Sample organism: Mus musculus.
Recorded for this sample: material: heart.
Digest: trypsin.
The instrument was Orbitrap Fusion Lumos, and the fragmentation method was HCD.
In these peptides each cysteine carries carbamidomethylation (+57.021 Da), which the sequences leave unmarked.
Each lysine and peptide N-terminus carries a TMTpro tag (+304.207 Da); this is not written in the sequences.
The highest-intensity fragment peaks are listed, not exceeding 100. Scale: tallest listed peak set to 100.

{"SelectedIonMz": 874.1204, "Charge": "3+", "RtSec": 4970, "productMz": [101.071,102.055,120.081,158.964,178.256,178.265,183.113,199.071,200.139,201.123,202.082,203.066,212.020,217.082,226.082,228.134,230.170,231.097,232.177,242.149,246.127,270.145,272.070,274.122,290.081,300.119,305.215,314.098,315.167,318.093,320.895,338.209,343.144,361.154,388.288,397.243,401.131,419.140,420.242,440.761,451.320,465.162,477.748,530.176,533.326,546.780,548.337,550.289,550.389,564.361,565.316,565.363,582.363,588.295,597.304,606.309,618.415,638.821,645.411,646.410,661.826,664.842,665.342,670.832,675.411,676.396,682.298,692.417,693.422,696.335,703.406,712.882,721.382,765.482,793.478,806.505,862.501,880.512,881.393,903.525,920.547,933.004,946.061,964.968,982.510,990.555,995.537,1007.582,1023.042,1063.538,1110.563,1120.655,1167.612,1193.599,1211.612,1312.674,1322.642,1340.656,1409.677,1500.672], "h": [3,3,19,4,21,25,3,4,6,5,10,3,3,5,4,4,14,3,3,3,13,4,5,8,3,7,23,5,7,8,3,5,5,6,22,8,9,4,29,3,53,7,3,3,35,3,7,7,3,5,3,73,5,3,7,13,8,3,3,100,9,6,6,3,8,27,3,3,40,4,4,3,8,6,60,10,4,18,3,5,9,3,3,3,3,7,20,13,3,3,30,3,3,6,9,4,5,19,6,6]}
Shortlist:
* DLLFSDDTECLSNLQNK: 99%
Modified residues: only the fixed ones
Elemental formula: C100[13C]14H184N24[15N]4O39S
Theoretical neutral mass: 2619.3347 Da
Mass error: +1.8 ppm
Cleavages seen: 16 of 16
Protein: Inhibitor of carbonic anhydrase (Inhca, Q9DBD0)
Protein's organism: Mus musculus
Order not fixed by the main ion series: none
Annotated peaks: y(1) at 451.320, y(2) at 565.363, y(3) at 693.422, y(4) at 806.505, y(5) at 920.547, y(6) at 1007.582, y(7) at 1120.655, b(1) at 420.242, b(2) at 533.326, b(3) at 646.410, b(4) at 793.478, b(5) at 880.512, b(6) at 995.537, b(7) at 1110.563, b(8) at 1211.612, b(9) at 1340.656, y(2)-NH3 at 548.337, y(3)-H2O at 675.411, y(3)-NH3 at 676.396, y(5)-NH3 at 903.525, y(6)-NH3 at 990.555, b(5)-H2O at 862.501, b(8)-H2O at 1193.599, b(9)-H2O at 1322.642, a(3) at 618.415, a(4) at 765.482, internal LS-H2O at 183.113, internal DT-H2O at 199.071, internal NL-CO at 200.139, internal LS at 201.123, internal SN at 202.082, internal SD at 203.066, internal DT at 217.082, internal NL at 228.134, internal TE at 231.097, internal LQ at 242.149, internal CL-CO at 246.127, internal EC-H2O at 272.070, internal CL at 274.122, internal EC at 290.081, internal LSN at 315.167, internal SDD at 318.093, internal CLS-H2O at 343.144, internal CLS at 361.154, internal SDDT at 419.140, internal FSDD at 465.162, Q immonium at 101.071, E immonium at 102.055, F immonium at 120.081, intact tag at 305.215